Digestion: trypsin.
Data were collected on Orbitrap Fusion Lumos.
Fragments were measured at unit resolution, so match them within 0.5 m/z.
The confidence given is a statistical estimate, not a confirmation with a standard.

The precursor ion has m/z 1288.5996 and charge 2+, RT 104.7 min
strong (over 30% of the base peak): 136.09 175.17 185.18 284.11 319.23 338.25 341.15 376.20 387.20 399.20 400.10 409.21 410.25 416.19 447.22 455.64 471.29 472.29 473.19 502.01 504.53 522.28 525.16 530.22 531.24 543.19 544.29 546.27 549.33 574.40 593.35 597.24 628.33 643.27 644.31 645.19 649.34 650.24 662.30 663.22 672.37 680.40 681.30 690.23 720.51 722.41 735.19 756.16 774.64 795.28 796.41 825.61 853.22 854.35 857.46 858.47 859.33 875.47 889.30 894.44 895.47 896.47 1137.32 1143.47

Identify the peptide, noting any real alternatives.
SGPGEDFYLQAM(+15.99)QELVDSALAYR
Est. probability: 99%

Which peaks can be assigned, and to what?
imm. Y 136.09
y1+ 175.17
y2+ 338.25
y3+ 409.21
y4+ 522.28
b6-H2O+ 525.16
b6+ 543.19
y5+ 593.35
y6+ 680.40
b7+ 690.23
y7+ 795.28
y8+ 894.44

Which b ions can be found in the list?
b6 and b7.

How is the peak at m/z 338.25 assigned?
The ion y2+ accounts for m/z 338.25: the last 2 residues (YR), charge 1+.

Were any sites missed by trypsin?
Zero missed sites.

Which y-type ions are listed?
y1, y2, y3, y4, y5, y6, y7 and y8.